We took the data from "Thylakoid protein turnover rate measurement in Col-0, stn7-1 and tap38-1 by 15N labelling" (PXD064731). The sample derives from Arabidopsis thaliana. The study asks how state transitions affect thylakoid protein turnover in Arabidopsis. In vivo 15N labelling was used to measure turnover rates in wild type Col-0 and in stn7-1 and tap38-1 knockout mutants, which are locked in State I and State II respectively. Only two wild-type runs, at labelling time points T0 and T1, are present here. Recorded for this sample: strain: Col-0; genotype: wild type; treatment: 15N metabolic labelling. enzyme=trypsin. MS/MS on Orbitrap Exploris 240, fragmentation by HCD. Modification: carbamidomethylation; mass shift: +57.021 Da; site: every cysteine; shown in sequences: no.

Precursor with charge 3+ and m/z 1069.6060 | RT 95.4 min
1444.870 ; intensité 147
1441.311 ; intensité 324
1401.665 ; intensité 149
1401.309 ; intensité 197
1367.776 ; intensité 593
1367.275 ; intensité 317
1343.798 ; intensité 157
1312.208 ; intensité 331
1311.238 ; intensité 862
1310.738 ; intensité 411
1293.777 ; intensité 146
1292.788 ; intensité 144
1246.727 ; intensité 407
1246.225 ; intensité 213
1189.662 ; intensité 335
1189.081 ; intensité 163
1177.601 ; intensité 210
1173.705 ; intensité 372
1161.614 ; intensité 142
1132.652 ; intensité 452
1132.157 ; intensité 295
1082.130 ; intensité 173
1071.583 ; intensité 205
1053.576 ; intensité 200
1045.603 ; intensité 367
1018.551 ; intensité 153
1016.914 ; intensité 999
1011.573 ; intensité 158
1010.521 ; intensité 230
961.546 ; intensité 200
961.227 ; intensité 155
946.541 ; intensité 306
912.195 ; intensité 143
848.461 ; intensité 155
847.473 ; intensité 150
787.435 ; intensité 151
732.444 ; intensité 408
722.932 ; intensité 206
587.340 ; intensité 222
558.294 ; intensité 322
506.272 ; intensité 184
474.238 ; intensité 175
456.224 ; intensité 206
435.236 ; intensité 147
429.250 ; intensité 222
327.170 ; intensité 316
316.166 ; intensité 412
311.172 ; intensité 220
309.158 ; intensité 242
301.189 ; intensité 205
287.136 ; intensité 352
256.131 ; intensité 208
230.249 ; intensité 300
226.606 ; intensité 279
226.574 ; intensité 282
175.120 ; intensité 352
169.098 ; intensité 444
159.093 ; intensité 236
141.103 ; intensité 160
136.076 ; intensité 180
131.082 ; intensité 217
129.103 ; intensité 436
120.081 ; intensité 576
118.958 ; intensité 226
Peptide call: SAPAFIELDTKLSIFETGIKVVDLLAPYR
Probability correct: 99%
Chemical formula: C150H240N34O43
Theoretical neutral mass: 3205.7639 Da
Precursor error: +10.1 ppm
Matched intensity: 60%
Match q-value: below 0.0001
Protein's organism: Arabidopsis thaliana
Observed mass: 3205.796 Da
Order taken from the database: S1-A2, T10-E16, G18-I19, P27-Y28
Identified fragments: 120.081 -> immonium F, 131.082 -> a2, 136.076 -> immonium Y, 175.120 -> y1, 256.131 -> b3, 309.158 -> b4-H2O, 316.166 -> internal PAF, 327.170 -> b4, 429.250 -> internal PAFI, 435.236 -> y3, 456.224 -> b5-H2O, 474.238 -> b5, 506.272 -> y4, 558.294 -> internal PAFIE, 722.932 -> y13 2+, 732.444 -> y6, 847.473 -> y7, 946.541 -> y8, 1016.914 -> y27 3+, 1045.603 -> y9, 1132.157 -> y20 2+, 1132.652 -> y20 2+ isotope, 1173.705 -> y10, 1189.662 -> y21 2+, 1246.225 -> y22 2+, 1246.727 -> y22 2+ isotope, 1310.738 -> y23 2+, 1311.238 -> y23 2+ isotope, 1343.798 -> y12, 1367.275 -> y24 2+, 1367.776 -> y24 2+ isotope, 1444.870 -> y13